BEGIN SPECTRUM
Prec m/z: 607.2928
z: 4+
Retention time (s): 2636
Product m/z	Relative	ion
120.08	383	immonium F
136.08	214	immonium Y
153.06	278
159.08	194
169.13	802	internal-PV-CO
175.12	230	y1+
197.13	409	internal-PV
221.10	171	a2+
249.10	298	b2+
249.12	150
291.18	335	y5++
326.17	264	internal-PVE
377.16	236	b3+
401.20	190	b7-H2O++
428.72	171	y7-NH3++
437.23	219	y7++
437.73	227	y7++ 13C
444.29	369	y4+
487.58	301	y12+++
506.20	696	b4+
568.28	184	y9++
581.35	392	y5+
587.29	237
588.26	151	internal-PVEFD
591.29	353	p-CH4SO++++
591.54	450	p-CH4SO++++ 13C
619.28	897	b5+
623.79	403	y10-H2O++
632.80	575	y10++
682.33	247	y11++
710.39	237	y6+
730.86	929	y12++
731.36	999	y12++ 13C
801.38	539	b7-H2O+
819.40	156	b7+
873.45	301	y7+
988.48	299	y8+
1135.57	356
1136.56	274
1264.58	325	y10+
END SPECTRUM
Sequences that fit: {"(-18.01)-EHQELLSM(+15.99)PVEFDYEHGLVR": "55%"}
Neutral mass: 2425.142 Da

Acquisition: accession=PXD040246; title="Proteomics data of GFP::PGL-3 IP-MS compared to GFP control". Sample species: Caenorhabditis elegans. Sample conditions: material: embryos; treatment: heat stress (26 °C); extract: GFP-Trap immunoprecipitation. Enzyme used for proteolysis: trypsin. The peptide ions were fragmented by HCD; the mass spectrometer was Orbitrap Exploris 480.